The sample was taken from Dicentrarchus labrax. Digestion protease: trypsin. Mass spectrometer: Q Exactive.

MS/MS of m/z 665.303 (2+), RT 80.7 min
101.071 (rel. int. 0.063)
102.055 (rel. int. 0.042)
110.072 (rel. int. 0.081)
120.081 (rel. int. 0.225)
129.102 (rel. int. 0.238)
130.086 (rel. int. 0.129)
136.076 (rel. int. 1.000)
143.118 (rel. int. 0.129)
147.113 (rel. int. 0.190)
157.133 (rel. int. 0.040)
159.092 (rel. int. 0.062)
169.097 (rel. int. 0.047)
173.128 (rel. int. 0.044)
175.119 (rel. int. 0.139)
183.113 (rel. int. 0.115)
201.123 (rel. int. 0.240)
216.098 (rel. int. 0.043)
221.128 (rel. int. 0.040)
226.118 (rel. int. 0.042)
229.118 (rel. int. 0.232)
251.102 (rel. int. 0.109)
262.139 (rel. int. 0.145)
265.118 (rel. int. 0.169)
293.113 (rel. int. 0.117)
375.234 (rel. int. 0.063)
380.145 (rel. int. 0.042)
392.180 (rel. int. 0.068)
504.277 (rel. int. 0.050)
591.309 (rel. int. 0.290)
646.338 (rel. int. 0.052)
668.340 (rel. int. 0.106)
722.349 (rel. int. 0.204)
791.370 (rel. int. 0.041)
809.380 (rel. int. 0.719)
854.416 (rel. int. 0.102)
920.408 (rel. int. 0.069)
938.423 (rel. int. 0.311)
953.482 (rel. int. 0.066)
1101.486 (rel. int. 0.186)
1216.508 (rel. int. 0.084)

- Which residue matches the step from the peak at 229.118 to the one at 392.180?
  Difference 163.062, in line with tyrosine (Y) (residue mass 163.063).

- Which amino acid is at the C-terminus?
  Residue: arginine (R).

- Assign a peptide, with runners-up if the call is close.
  #1 LDYESMSESLR (prob. 99%)

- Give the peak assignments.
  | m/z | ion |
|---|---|
| 175.119 | y1 +R |
| 375.234 | y3 +SL |
| 504.277 | y4 +E |
| 591.309 | y5 +S |
| 722.349 | y6 +M |
| 809.380 | y7 +S |
| 938.423 | y8 +E |
| 1101.486 | y9 +Y |
| 1216.508 | y10 +D |
| 229.118 | b2 +LD |
| 392.180 | b3 +Y |
| 791.370 | y7-H2O |
| 920.408 | y8-H2O |
| 201.123 | a2 |
| 265.118 | internal-YE-CO |
| 293.113 | internal-YE |
| 380.145 | internal-YES |
| 102.055 | imm E |
| 136.076 | imm Y |

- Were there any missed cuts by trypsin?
  Missed sites: 0.

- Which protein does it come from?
  Squalene synthase (fdft1, A0A8C4F7X0), residues 31 to 41.